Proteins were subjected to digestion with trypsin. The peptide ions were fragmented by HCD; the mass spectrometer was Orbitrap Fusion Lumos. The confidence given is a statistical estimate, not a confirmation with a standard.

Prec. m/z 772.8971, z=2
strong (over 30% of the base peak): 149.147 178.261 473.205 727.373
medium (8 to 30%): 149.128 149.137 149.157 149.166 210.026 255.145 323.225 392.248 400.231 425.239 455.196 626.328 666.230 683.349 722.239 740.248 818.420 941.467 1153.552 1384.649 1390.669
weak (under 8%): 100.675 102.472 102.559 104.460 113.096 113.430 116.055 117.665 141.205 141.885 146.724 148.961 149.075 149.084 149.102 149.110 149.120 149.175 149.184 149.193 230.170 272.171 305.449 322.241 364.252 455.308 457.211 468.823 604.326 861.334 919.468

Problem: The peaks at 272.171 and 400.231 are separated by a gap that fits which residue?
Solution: It works out to 128.060, which fits glutamine (Q) (residue mass 128.059).

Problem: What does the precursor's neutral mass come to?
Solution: Mass (neutral) 1543.780 Da, computed as (m/z − 1.00728) × 2.

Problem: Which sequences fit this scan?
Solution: (+304.21)-SPDVDTPEQPR (confidence 0.99)

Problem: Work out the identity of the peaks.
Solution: 255.15 -> y2-NH3 | 272.17 -> y2 | 364.25 -> a1 | 392.25 -> b1 | 400.23 -> y3 | 604.33 -> b3 | 626.33 -> y5 | 727.37 -> y6 | 818.42 -> b5 | 919.47 -> b6 | 941.47 -> y8 | 1153.55 -> y10

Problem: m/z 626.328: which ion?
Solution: The peak at m/z 626.328 is the ion y5, which here means the last 5 residues (PEQPR), charge 1+.

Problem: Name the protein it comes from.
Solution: Proline rich basic protein 1 (Prob1, A0A087WR45), residues 576 to 586.

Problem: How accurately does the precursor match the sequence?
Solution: The mass error is -0.4 ppm, as the calculated m/z is 772.8974.

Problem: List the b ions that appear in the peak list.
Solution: b1, b3, b5 and b6.